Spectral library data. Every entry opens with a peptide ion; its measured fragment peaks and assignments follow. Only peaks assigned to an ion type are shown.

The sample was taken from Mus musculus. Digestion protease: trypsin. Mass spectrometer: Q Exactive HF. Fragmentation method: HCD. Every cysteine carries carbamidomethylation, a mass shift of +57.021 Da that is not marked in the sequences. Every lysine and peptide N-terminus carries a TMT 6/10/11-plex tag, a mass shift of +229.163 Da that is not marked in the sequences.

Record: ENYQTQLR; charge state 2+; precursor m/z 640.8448
[101.071,207] (Imm-Q)
[112.087,83] (Imm-R-NH3)
[136.076,270] (Imm-Y)
[158.092,261] (y1-NH3)
[175.119,718] (y1)
[230.114,121] (int QT)
[230.170,999] (tag ion)
[271.177,149] (y2-NH3)
[288.203,92] (y2)
[331.218,218] (a1)
[359.213,265] (b1)
[406.172,65] (int NYQ)
[416.261,64] (y3)
[445.261,81] (a2)
[473.256,477] (b2)
[517.310,94] (y4)
[608.324,219] (a3)
[636.319,398] (b3)
[645.369,86] (y5)
[736.384,116] (a4)
[764.378,486] (b4)
[808.432,132] (y6)
[837.431,64] (a5)
[847.415,115] (b5-H2O)
[865.425,272] (b5)
[905.451,89] (y7-NH3)
[922.474,334] (y7)
[965.490,69] (a6)
[993.484,185] (b6)
Conf.: almost certain

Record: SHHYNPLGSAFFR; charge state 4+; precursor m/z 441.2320
[110.072,931] (Imm-H)
[112.087,24] (Imm-R-NH3)
[120.081,716] (Imm-F)
[136.076,286] (Imm-Y)
[158.092,103] (y1-NH3)
[175.119,300] (y1)
[191.118,54] (int AF-CO)
[198.087,121] (int GSA-H2O)
[216.098,41] (int GSA)
[219.113,26] (int AF)
[230.170,107] (tag ion)
[250.118,24] (int YN-CO)
[267.149,107] (int FF-CO)
[273.134,27] (int HY-CO)
[278.114,38] (int YN)
[295.144,38] (int FF)
[296.163,560] (b3++)
[301.129,44] (int HY)
[305.161,196] (y2-NH3)
[317.202,108] (b1)
[322.187,270] (y2)
[377.695,262] (b4++)
[415.172,79] (int HYN)
[425.711,62] (b5-H2O++)
[426.266,145] (a2)
[434.717,999] (b5++)
[436.250,50] (b2-H2O)
[452.229,66] (y3-NH3)
[454.261,844] (b2)
[469.256,316] (y3)
[483.243,116] (b6++)
[540.293,139] (y4)
[563.325,61] (a3)
[591.320,290] (b3)
[627.325,88] (y5)
[666.335,79] (y6-H2O)
[684.346,447] (y6)
[754.383,27] (b4)
[868.426,60] (b5)
Conf.: almost certain

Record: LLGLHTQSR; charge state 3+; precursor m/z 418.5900
[101.071,14] (Imm-Q)
[110.072,999] (Imm-H)
[112.087,47] (Imm-R-NH3)
[158.092,79] (y1-NH3)
[175.119,162] (y1)
[202.119,16] (int TQ-CO)
[230.113,55] (int TQ)
[230.170,233] (tag ion)
[239.114,27] (int HT)
[245.124,48] (y2-NH3)
[262.151,45] (y2)
[305.656,78] (y5-H2O++)
[314.661,23] (y5++)
[315.259,119] (a1)
[343.254,259] (b1)
[372.199,16] (y3-H2O)
[373.182,30] (y3-NH3)
[390.209,97] (y3)
[412.586,14] (precursor-H2O+++)
[428.343,30] (a2)
[456.338,185] (b2)
[473.247,36] (y4-H2O)
[474.231,20] (y4-NH3)
[485.365,27] (a3)
[491.257,327] (y4)
[513.360,591] (b3)
[598.449,135] (a4)
[610.306,46] (y5-H2O)
[626.444,143] (b4)
[628.316,76] (y5)
[780.412,17] (y7-H2O)
[798.421,28] (y7)
[911.506,18] (y8)
Conf.: almost certain

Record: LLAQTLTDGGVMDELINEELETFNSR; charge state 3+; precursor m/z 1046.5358
[104.053,142] (Imm-M)
[158.092,99] (y1-NH3)
[175.119,290] (y1)
[215.139,136] (int TL)
[217.082,103] (int TD)
[230.077,135] (int DGG)
[230.170,165] (tag ion)
[243.134,100] (int EL)
[244.093,229] (int NE)
[245.077,376] (int DE)
[247.075,314] (int MD)
[262.151,295] (y2)
[274.103,101] (int TDG)
[315.259,106] (a1)
[329.145,95] (int DGGV)
[331.125,143] (int TDGG)
[343.254,359] (b1)
[358.161,122] (int DEL)
[359.167,189] (y3-NH3)
[373.135,189] (int NEE)
[376.117,308] (int MDE)
[376.194,308] (y3)
[456.338,529] (b2)
[486.219,94] (int INEE)
[523.263,327] (y4)
[527.376,565] (b3)
[624.310,806] (y5)
[627.439,97] (a4)
[655.434,999] (b4)
[728.487,97] (a5)
[738.471,396] (b5-H2O)
[753.353,428] (y6)
[756.482,995] (b5)
[841.571,101] (a6)
[851.555,261] (b6-H2O)
[866.436,481] (y7)
[869.566,850] (b6)
[970.613,400] (b7)
[995.479,408] (y8)
[1085.641,524] (b8)
[1106.512,111] (y9-H2O)
[1124.522,292] (y9)
[1142.662,240] (b9)
[1181.674,93] (b10-H2O)
[1199.684,899] (b10)
[1221.540,236] (y10-NH3)
[1238.566,787] (y10)
[1270.757,97] (a11)
[1298.752,350] (b11)
[1351.649,408] (y11)
[1464.734,126] (y12)
Conf.: almost certain

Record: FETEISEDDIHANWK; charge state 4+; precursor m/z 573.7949
[102.055,254] (Imm-E)
[110.072,864] (Imm-H)
[159.092,38] (Imm-W)
[181.108,78] (int HA-CO)
[189.087,148] (int SE-CO)
[201.123,34] (int IS)
[209.103,164] (int HA)
[217.082,184] (int SE)
[223.155,39] (int IH-CO)
[230.170,374] (tag ion)
[251.150,97] (int IH)
[322.187,27] (int IHA)
[323.146,39] (int HAN)
[332.109,54] (int SED)
[342.093,43] (int EDD-H2O)
[349.244,80] (a1)
[360.104,45] (int EDD)
[376.276,343] (y1)
[377.239,225] (b1)
[434.236,33] (y5-NH3++)
[442.751,233] (y5++)
[447.136,157] (int SEDD)
[478.286,117] (a2)
[481.204,49] (int DDIH)
[499.293,37] (y6++)
[506.281,454] (b2)
[562.355,317] (y2)
[579.334,125] (a3)
[589.318,294] (b3-H2O)
[607.329,430] (b3)
[614.320,40] (y8++)
[659.371,55] (y3-NH3)
[676.398,488] (y3)
[708.377,345] (a4)
[718.361,98] (b4-H2O)
[722.358,68] (y10++)
[730.408,46] (y4-NH3)
[736.371,999] (b4)
[747.435,638] (y4)
[849.456,56] (b5)
[884.494,191] (y5)
[918.477,27] (b6-H2O)
Conf.: almost certain

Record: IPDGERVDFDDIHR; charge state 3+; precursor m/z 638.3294
[102.055,56] (Imm-E)
[110.072,779] (Imm-H)
[112.087,109] (Imm-R-NH3)
[120.081,82] (Imm-F)
[157.108,40] (y1-H2O)
[158.092,108] (y1-NH3)
[175.119,797] (y1)
[187.071,42] (int GE)
[213.087,41] (int PD)
[230.170,999] (tag ion)
[251.150,73] (int IH)
[295.151,129] (y2-NH3)
[312.178,106] (y2)
[315.259,460] (a1)
[343.172,39] (int GER)
[343.254,577] (b1)
[408.236,52] (y3-NH3)
[425.262,583] (y3)
[449.253,51] (b6++)
[523.262,33] (y4-NH3)
[540.289,264] (y4)
[555.334,367] (b3)
[556.301,116] (b8++)
[612.356,104] (b4)
[655.316,73] (y5)
[679.826,243] (y11++)
[687.349,80] (b10++)
[713.403,34] (a5)
[741.398,58] (b5)
[744.862,362] (b11++)
[785.865,93] (y13++)
[802.384,232] (y6)
[880.471,78] (b6-NH3)
[917.411,183] (y7)
[1016.478,95] (y8)
[1488.712,44] (b11)
Conf.: almost certain